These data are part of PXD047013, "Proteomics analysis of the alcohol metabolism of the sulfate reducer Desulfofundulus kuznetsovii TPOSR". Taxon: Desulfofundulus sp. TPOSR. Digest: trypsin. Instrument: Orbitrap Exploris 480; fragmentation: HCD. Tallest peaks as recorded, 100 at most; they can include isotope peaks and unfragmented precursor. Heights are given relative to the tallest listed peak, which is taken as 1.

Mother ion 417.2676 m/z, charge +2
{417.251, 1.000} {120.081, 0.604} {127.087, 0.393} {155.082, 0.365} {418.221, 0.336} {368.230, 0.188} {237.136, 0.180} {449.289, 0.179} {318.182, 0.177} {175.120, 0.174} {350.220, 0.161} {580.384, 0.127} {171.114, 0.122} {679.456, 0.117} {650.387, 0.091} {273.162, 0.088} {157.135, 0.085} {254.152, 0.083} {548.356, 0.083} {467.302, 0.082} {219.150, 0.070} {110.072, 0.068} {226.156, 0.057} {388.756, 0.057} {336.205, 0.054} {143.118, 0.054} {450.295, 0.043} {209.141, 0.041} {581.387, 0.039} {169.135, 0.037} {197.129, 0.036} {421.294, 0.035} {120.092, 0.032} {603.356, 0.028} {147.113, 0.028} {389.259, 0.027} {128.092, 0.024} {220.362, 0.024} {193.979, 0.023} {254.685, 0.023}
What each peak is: 368.230 -> y3+, 467.302 -> y4+, 580.384 -> y5+, 679.456 -> y6+, 388.756 -> y7++, 155.082 -> b2+, 254.152 -> b3+, 603.356 -> b6+, 350.220 -> y3-H2O+, 449.289 -> y4-H2O+, 127.087 -> a2+, 226.156 -> a3+, 336.205 -> int VHV, 110.072 -> Imm-H, 128.092 -> a2+ isotope, 389.259 -> y7++ isotope, 450.295 -> y4-H2O+ isotope, 581.387 -> y5+ isotope
Candidates, best first:
1. GPVLVHVL - firm, 99%
PTMs: none
Chemical formula: C40H68N10O9
Monoisotopic mass: 832.5171 Da
Precursor mass error: +4.3 ppm
Cleavages seen: 6 of 7
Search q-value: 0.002
Observed mass: 832.521 Da
Termini: one end was not made by the enzyme
Order not shown by the fragments: V7-L8